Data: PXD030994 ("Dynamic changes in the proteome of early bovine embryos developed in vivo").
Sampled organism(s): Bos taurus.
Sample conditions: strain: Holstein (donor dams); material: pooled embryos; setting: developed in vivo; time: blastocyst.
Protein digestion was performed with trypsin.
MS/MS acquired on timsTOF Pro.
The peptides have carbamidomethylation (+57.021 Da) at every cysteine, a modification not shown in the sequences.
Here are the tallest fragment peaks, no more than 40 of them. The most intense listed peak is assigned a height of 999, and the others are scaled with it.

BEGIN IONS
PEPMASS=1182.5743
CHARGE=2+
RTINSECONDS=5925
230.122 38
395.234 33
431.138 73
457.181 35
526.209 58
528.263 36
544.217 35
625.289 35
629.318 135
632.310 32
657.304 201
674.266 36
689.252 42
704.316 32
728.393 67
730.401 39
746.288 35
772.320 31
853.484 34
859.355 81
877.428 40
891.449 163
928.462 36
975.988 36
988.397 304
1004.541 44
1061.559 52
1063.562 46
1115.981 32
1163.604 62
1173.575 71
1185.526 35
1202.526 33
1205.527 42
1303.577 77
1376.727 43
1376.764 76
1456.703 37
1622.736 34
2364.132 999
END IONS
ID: GEDLELDSETITGLYVSFFTK, very high, 98%
Mods: none
Matched intensity: 72%
Bond coverage: 12 of 20
Protein match: NACHT, LRR and PYD domains-containing protein 9 (NLRP9, Q288C4)
Order taken from the database: G1-E5, T10-I11, S17-F18, F19-K21
Peaks accounted for:
y_3	395.234
b_5-18	526.209
b_5	544.217
y_5	629.318
b_6	657.304
y_6	728.393
b_7	772.320
b_8	859.355
y_7	891.449
b_9	988.397
y_8	1004.541
y_9	1061.559
p-18^2	1173.575
b_11	1202.526
b_12	1303.577
y_12	1376.727
p	2364.132